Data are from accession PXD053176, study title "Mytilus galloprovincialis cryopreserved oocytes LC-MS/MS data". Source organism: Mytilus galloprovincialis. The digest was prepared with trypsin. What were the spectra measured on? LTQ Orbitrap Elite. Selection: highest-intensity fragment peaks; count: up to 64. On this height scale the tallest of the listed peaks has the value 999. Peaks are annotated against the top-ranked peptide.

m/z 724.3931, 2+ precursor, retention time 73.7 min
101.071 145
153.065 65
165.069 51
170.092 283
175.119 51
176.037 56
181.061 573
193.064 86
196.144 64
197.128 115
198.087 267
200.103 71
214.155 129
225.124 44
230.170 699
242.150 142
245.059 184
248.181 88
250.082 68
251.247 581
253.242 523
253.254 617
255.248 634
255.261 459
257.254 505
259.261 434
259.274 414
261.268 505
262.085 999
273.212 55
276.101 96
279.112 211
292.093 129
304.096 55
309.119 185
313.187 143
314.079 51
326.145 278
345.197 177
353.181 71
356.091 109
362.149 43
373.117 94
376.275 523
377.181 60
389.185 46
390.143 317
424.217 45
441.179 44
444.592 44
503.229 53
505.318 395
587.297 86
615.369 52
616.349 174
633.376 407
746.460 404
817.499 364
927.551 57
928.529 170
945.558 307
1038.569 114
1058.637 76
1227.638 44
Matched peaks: imm Q (101.071), b2-CH4SO (198.087), intact tag (230.170), b2-NH3 (245.059), b2 (262.085), int(IQA) (313.187), b3-CH4SO (326.145), a3 (362.149), b3-NH3 (373.117), y1 (376.275), int(M[+15.9949]QI) (389.185), b3 (390.143), b4 (503.229), y2 (505.318), y3-H2O (615.369), y3-NH3 (616.349), y3 (633.376), y4 (746.460), y5 (817.499), y6-H2O (927.551), y6-NH3 (928.529), y6 (945.558), y7 (1058.637)
First choice: NM[+15.9949]QIQALQEK[+229.1629] [secure, 99%]
Modified residues: oxidation on M2 and a TMT 6/10/11-plex tag on K10; Monoisotopic mass: 1446.7704 Da; Error: +0.9 ppm; Explained intensity: 43%; Bonds covered: 8 of 9; From protein: Stathmin (MGAL_10B030911, A0A8B6CY79); Location: 107-116; Protein's organism: Mytilus galloprovincialis; Observed mass: 1446.772 Da; Residues the ladder does not order: N1-M2